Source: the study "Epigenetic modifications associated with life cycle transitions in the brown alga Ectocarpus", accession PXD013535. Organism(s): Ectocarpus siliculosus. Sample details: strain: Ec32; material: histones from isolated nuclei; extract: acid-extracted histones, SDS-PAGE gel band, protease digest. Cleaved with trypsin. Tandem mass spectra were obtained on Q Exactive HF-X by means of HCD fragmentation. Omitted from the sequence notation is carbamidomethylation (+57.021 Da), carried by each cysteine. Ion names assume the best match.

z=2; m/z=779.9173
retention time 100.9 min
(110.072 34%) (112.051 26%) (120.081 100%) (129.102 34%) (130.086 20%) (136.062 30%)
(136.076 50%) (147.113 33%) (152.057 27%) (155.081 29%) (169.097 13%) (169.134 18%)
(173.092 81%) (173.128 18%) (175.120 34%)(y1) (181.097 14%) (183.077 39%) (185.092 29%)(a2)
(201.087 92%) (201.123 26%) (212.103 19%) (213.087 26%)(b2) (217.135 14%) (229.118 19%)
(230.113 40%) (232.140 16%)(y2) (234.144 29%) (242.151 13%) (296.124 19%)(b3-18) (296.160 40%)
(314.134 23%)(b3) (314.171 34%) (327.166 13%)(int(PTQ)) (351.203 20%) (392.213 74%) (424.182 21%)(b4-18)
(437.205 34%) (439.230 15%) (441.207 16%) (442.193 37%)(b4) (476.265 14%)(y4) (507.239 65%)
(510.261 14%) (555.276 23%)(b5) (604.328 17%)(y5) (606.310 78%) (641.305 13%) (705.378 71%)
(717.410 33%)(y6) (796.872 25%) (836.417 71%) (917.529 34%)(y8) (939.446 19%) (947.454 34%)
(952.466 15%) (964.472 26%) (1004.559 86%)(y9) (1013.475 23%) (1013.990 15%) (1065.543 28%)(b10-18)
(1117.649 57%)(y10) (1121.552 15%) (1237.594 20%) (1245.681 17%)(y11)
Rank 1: DPTQLSSILQMIGR, very strong, 99%
Mods: none
Elemental formula: C66H115N19O22S
Calculated monoisotopic mass: 1557.8185 Da
Error: +1.0 ppm
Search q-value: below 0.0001
Taxon: Ectocarpus siliculosus
Measured neutral mass: 1557.820 Da
Stretches of unproven order: D1-P2, S7-I8, M11-I12
Further peaks fit a co-eluting peptide: EALMTTVHAM(ox)TATQMVVDGTSK (3+, m/z 780.04): y1 147.113, b2 201.087, y2 234.144, b3 314.171, y4 392.213, y5 507.239, y6 606.310, y7 705.378, y8 836.417, y9 964.472